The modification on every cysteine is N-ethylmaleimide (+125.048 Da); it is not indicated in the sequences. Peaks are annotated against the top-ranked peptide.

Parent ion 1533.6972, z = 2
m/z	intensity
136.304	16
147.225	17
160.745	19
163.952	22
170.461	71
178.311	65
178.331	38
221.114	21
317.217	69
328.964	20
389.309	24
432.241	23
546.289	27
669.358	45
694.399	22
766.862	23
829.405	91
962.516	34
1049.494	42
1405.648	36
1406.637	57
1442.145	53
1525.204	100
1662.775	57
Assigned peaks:
317.217  y3 +GLK
432.241  y4 +D
546.289  y5 +N
829.405  y8 +GPE
1049.494  y10 +GY
669.358  b8
962.516  b11 +VGH
1405.648  b14 +CNT
1525.204  prec-17^2+
Interpretation: LAAGVAADVGHCNTPSTCVGYGPENDGLK, probable, 90%
Modified residues: only the fixed ones | Chemical formula: C130H200N36O46S2 | Monoisotopic mass: 3065.3859 Da | Precursor error: -2.0 ppm | Bond coverage: 8 of 28 | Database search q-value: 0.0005 | Neutral mass: 3065.380 Da

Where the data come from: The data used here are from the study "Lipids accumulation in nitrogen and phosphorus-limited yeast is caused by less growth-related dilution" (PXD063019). Organisms in this study: Yarrowia lipolytica and Rhodotorula toruloides. Sample details: strain: IFO0880; material: cells; method: label-free data-dependent acquisition, Orbitrap Fusion Lumos. The proteins were cleaved with trypsin. Precursor fragmentation: HCD.